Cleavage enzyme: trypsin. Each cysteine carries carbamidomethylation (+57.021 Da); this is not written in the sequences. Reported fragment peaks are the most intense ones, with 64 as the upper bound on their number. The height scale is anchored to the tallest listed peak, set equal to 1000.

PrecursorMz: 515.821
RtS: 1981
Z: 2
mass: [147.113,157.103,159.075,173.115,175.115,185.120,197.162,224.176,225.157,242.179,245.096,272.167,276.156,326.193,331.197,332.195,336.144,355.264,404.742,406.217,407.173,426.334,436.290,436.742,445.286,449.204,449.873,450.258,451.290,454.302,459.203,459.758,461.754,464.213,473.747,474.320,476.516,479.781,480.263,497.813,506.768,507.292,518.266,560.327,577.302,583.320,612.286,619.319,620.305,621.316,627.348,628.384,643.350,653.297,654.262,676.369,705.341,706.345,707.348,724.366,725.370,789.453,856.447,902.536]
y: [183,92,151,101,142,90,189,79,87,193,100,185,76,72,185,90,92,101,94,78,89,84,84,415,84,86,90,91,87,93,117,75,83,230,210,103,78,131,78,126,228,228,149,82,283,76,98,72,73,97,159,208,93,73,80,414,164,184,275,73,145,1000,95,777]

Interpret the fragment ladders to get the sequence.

Precursor m/z 515.821, charge 2+, neutral mass 1029.627 Da.

y ladder, read from the C-terminal end, beginning with water plus a proton (19.018):
y1 147.113: +128.095 = K
y2 276.156: +129.043 = E
y4 464.213: +188.057 = perhaps G + M (order unknown)
y5 577.302: +113.089 = L/I
y6 676.369: +99.067 = V
y7 789.453: +113.084 = L/I
y8 902.536: +113.083 = L/I
Last y -> MH+ (whole peptide): 128.10 = K

Reading, N- to C-terminus: KLLVL<gap 188.057>EK (unresolved stretches are given as masses). I and L are not distinguished.

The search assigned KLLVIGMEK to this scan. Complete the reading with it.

GM weighs 188.062, for the gap of 188.057.
The whole peptide comes to 1029.626 Da, against 1029.627 measured.

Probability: 0.99
Ion assignments:
147.113 y1
224.176 b2-H2O
225.157 b2-NH3
276.156 y2
355.264 b3
464.213 y4
577.302 y5
676.369 y6
789.453 y7
902.536 y8